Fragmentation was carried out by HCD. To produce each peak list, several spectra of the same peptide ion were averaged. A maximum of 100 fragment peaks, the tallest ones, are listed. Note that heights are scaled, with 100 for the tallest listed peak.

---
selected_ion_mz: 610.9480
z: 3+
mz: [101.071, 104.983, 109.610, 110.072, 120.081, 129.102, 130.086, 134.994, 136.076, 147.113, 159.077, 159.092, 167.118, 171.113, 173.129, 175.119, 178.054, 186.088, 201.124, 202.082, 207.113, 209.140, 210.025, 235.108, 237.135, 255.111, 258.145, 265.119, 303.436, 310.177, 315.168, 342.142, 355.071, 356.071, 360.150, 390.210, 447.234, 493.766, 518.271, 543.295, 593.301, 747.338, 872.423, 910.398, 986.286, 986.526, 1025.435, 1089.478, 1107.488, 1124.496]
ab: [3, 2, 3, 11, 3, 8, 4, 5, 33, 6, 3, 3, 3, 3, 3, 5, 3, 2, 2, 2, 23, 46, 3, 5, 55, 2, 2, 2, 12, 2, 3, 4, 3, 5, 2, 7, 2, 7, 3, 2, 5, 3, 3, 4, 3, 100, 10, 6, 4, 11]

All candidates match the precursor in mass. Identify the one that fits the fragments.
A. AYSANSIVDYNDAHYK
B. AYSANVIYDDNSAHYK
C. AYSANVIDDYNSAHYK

A, that is, AYSANSIVDYNDAHYK.

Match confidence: 99%
Annotation:
Imm-H	110.07
y1-18	129.10
y1-17	130.09
Imm-Y	136.08
y1	147.11
a2	207.11
b2	235.11
y2	310.18
NSI internal	315.17
SANS internal	360.15
y3	447.23
y4	518.27
y6	747.34
y7	910.40
y8	1025.44
y9-17	1107.49
y9	1124.50